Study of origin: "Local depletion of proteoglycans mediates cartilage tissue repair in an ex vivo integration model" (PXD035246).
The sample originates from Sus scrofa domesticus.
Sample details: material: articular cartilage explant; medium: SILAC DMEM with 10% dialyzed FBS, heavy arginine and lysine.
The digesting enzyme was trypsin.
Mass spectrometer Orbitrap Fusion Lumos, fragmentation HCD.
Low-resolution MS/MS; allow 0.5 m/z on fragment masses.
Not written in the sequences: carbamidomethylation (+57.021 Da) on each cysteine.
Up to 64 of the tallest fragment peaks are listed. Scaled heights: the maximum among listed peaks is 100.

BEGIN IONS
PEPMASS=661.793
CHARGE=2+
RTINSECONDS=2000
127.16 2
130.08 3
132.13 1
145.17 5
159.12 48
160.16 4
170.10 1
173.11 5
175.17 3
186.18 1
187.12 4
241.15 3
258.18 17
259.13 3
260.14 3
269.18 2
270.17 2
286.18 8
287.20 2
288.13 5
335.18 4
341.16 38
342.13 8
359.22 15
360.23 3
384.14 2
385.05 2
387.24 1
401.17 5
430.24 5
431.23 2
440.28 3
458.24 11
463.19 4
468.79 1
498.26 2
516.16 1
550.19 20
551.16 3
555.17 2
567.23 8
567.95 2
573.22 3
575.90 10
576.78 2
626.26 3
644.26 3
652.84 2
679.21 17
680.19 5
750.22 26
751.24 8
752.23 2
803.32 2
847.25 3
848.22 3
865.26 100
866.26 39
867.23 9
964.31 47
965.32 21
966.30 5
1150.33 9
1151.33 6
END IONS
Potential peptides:
#1 ATWVDAESQCR (99%)
Elemental formula: C54H83N17O20S
Monoisotopic mass: 1321.5721 Da
Bond coverage: 9 of 10
Peak assignments:
- y1, 175.17
- y2, 335.18
- y3, 463.19
- y4, 550.19
- y5, 679.21
- y6, 750.22
- y7, 865.26
- y8, 964.31
- y9, 1150.33
- y9^2, 575.90
- b2, 173.11
- b3, 359.22
- b4, 458.24
- b5, 573.22
- b6, 644.26
- y7-18, 847.25
- y7-17, 848.22
- b3-18, 341.16
- b4-18, 440.28
- b5-18, 555.17
- a2, 145.17
- a4, 430.24
- p-18^2, 652.84
- immonium W, 159.12
- b3 M+1, 360.23
- y4 M+1, 551.16
- y5 M+1, 680.19
- y6 M+1, 751.24
- y7 M+1, 866.26
- y8 M+1, 965.32
- y9 M+1, 1151.33